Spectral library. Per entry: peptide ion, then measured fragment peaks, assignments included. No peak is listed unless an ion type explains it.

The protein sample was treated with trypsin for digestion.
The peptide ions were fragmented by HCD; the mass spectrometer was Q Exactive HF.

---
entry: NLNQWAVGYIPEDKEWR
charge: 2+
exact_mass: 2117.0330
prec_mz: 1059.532
mz: [1292.631, 959.460, 1462.736, 1391.700, 228.135, 200.140, 618.338, 1648.818, 1072.546, 243.110, 470.237, 1235.609, 361.199, 175.120, 727.354, 656.317, 500.227, 342.179, 429.189, 710.324, 733.364, 639.290, 1050.522, 159.092, 809.395, 942.435, 826.423, 453.211, 210.124, 628.321, 945.959, 1029.478]
ab: [100, 85, 59, 49, 39, 36, 34, 26, 25, 21, 20, 20, 19, 17, 16, 14, 12, 12, 9, 9, 9, 7, 7, 7, 7, 6, 6, 6, 6, 6, 5, 4]
annotation: ["y10", "y7", "y12", "y11", "b2", "a2", "y4", "y13", "y8", "int(NQ)", "b4", "y9", "y2", "y1", "b6", "b5", "int(NQWA)", "b3", "int(NQW)", "b6-NH3", "y5", "b5-NH3", "parent-H2O²⁺", "imm W", "b7-NH3", "y7-NH3", "b7", "b4-NH3", "b2-H2O", "a5", "y15²⁺", "b9-NH3"]
Match confidence: confident, 99%

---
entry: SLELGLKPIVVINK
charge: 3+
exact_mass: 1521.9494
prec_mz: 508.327
mz: [173.129, 129.103, 201.124, 782.516, 261.157, 147.113, 409.282, 130.087, 310.213, 330.166, 374.241, 300.156, 244.129, 473.309, 661.927, 572.379, 183.114, 597.905, 522.367, 597.405, 455.809]
ab: [100, 63, 33, 19, 19, 18, 10, 10, 8, 8, 8, 7, 7, 7, 5, 5, 4, 4, 4, 4, 3]
annotation: ["a2", "y1-H2O", "b2", "y7", "y2", "y1", "int(PIVV)", "y1-NH3", "int(PIV)", "b3", "y3", "int(ELG)", "y2-NH3", "y4", "y12²⁺", "y5", "b2-H2O", "y11²⁺+i", "int(PIVVI)", "y11²⁺", "y8²⁺"]
Match confidence: confident, 99%

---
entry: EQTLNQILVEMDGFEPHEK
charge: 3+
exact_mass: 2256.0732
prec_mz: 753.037
mz: [510.269, 843.401, 341.147, 1218.512, 240.099, 1317.583, 958.428, 1089.468, 243.110, 356.194, 201.124, 229.119, 1430.665, 235.120, 215.140, 187.145, 696.332, 714.344, 213.160, 185.166, 199.181, 242.151, 258.109, 227.176, 228.135, 1200.497, 197.129, 413.216, 809.420, 639.311, 258.146, 454.231, 457.243, 469.277, 827.424, 492.257, 364.164, 621.300, 1543.752, 200.140, 276.156]
ab: [100, 45, 41, 39, 34, 34, 34, 31, 29, 27, 26, 25, 23, 21, 21, 18, 18, 17, 16, 16, 13, 13, 13, 13, 13, 12, 12, 12, 12, 11, 11, 10, 10, 10, 9, 9, 9, 9, 8, 8, 8]
annotation: ["y4", "y7", "b3-H2O", "y10", "b2-H2O", "y11", "y8", "y9", "int(NQ)", "int(LNQ)", "int(VE-CO)", "int(VE)", "y12", "int(PH)", "int(TL)", "int(TL-CO)", "b6-H2O", "b6", "int(LV)", "int(LV-CO)", "int(IL-CO)", "int(QI)", "b2", "int(IL)", "int(LN)", "y10-H2O", "int(TL-H2O)", "y3", "b7-H2O", "y5", "y2-H2O", "b4-H2O", "int(QTLN)", "int(LNQI)", "b7", "y4-H2O", "int(EPH)", "y5-H2O", "y13", "int(LN-CO)", "y2"]
Match confidence: confident, 99%

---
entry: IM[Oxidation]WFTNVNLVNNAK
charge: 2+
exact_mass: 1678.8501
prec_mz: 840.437
mz: [261.128, 129.103, 120.081, 200.140, 446.237, 1086.596, 147.113, 159.092, 772.435, 1419.742, 447.207, 545.305, 197.129, 130.087, 985.549, 1233.662, 429.210, 201.124, 871.503, 332.194, 327.204, 658.392, 315.167]
ab: [100, 70, 59, 48, 47, 44, 41, 40, 37, 30, 28, 26, 26, 25, 22, 21, 18, 18, 17, 16, 14, 14, 13]
annotation: ["b2", "y1-H2O", "imm F", "y2-H2O", "y4", "y10", "y1", "imm W", "y7", "y12", "b3", "y5", "b2-CH4SO", "y1-NH3", "y9", "y11", "y4-NH3", "y2-NH3", "y8", "y3", "int(VNL)", "y6", "y3-NH3"]
Match confidence: confident, 99%